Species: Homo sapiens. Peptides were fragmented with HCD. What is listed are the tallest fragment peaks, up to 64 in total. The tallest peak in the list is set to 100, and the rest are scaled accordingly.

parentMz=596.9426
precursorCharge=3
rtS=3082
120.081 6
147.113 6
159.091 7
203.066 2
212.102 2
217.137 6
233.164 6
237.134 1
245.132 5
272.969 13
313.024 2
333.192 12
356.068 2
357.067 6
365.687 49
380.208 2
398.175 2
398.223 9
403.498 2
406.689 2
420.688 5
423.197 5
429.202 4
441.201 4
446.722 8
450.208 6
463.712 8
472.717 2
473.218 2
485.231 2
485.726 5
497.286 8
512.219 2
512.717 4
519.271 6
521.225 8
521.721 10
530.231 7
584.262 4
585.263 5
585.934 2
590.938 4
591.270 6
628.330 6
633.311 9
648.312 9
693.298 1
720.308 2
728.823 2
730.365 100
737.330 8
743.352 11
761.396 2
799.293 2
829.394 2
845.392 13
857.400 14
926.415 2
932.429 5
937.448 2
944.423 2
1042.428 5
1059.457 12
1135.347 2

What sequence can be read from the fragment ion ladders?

The precursor has m/z 596.9426 and charge 3+, which gives a neutral mass of 1787.806 Da.

y ions read from the C-terminal end; the starting point is water plus a proton (19.018):
y1 147.113: +128.095 = K
y2 333.192: +186.079 = W
y3 519.271: +186.079 = W
y4 633.311: +114.040 = N
y5 730.365: +97.054 = P
y6 845.392: +115.027 = D
y7 932.429: +87.037 = S
Step from the last y ion to MH+: 856.38 = residues not identified by this step

b ions: N-terminus first, starting mass one proton (1.007):
b? 398.223: +397.216 = residues not identified by this step
b? 497.286: +99.063 = V
b? 628.330: +131.044 = M
b? 743.352: +115.022 = D
b? 857.400: +114.048 = N
b? 944.423: +87.023 = S
b? 1059.457: +115.034 = D

Result: {397.216}VMDNSDPNWWK, incomplete where a mass is shown.

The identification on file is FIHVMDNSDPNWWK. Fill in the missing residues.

FIH accounts for the 397.216 gap (calc. 397.211).
Its calculated mass is 1787.809 Da, and the precursor gives 1787.806.

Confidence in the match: 0.99
Marked peaks:
ion	m/z
imm. F	120.081
y1	147.113
imm. W	159.091
internal-SD	203.066
internal-PN	212.102
a2	233.164
internal-HV	237.134
y2	333.192
y5(2+)	365.687
b3-H2O	380.208
b3	398.223
b7-NH3(2+)	420.688
y6(2+)	423.197
b7(2+)	429.202
b8-H2O(2+)	463.712
b8(2+)	472.717
b8(2+) iso1	473.218
b4	497.286
y3	519.271
b9-H2O(2+)	521.225
b9-NH3(2+)	521.721
b9(2+)	530.231
internal-PNWW	584.262
precursor-H2O(3+)	590.938
precursor-NH3(3+)	591.270
b5	628.330
y4	633.311
b12-NH3(2+)	720.308
b12(2+)	728.823
y5	730.365
b6	743.352
y6	845.392
b7	857.400
b8-H2O	926.415
y7	932.429
b8	944.423
b9-NH3	1042.428
b9	1059.457